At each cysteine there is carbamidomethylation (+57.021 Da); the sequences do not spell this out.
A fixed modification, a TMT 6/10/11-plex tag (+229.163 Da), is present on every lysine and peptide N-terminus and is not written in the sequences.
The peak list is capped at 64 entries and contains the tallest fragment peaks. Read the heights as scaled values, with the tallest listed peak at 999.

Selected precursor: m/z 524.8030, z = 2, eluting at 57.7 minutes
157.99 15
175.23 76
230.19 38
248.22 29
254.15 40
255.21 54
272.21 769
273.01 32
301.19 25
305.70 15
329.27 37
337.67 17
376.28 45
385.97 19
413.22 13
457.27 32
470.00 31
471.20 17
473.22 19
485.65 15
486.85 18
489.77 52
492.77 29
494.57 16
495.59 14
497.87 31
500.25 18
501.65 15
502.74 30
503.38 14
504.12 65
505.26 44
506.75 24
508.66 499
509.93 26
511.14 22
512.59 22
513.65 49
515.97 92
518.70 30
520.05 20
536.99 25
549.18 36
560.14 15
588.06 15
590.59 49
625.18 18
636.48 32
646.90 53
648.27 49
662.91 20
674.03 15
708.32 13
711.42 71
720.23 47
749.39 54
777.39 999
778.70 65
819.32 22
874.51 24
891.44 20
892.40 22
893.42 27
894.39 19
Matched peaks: 175.23 y1, 272.21 y2, 720.23 y6, 329.27 b1, 549.18 b3, 648.27 b4, 777.39 b5, 874.51 b6, 254.15 y2-H2O, 301.19 a1, 515.97 p-H2O++
Ranking:
- VGYVEPR - 98%
Theoretical neutral mass: 1047.5916 Da; Precursor mass error: -0.1 ppm; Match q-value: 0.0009; From protein: Ribosome-binding protein 1 (PAPYR_9433, A0ABQ8UE16); Protein positions: 982-988; Protein's organism: Paratrimastix pyriformis; Residues the ladder does not order: G2-Y3

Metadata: Sample source (organism): Paratrimastix pyriformis. The sample: material: cells; tmt channels: differential centrifugation subcellular fractions (LOPIT). The digest was prepared with trypsin. Recorded with CID fragmentation (instrument: Orbitrap Fusion). MS2 resolution: low (0.5 m/z tolerance).